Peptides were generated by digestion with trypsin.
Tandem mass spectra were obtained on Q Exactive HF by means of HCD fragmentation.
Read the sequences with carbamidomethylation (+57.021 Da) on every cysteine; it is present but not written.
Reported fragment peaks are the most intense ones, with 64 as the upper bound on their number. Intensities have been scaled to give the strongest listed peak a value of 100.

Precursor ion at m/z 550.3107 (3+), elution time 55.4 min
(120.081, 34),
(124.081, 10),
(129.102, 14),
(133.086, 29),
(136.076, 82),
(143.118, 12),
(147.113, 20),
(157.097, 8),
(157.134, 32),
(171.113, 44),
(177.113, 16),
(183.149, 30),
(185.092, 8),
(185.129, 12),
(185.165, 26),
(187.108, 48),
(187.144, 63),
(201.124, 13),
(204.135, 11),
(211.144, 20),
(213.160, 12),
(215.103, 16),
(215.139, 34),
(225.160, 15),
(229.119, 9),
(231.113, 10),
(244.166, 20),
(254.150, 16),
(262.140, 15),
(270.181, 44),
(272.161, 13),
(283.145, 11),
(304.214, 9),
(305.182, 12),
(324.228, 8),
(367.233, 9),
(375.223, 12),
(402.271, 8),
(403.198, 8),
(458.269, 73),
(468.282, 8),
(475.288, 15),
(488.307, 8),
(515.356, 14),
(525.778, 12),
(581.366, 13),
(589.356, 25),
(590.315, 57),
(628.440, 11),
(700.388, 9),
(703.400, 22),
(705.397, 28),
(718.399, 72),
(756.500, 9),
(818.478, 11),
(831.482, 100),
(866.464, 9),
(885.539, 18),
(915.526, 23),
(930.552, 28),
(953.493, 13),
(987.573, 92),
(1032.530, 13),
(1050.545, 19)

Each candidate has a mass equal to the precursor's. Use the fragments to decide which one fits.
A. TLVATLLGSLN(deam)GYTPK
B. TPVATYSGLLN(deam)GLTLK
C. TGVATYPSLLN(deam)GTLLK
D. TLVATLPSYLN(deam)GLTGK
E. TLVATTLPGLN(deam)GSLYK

The answer is TLVATLPSYLN(deam)GLTGK, option D.

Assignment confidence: firm
Assignments:
y1-H2O	129.102
immonium Y	136.076
y1	147.113
y2-NH3	187.108
a2	187.144
y4-NH3^2	201.124
y2	204.135
b2	215.139
internal VAT-H2O	254.150
internal VAT	272.161
y3	305.182
b4-H2O	367.233
b5-H2O	468.282
y5	475.288
y10^2	525.778
b6-H2O	581.366
y6	590.315
y7	703.400
y8	866.464
y9	953.493
y10-H2O	1032.530
y10	1050.545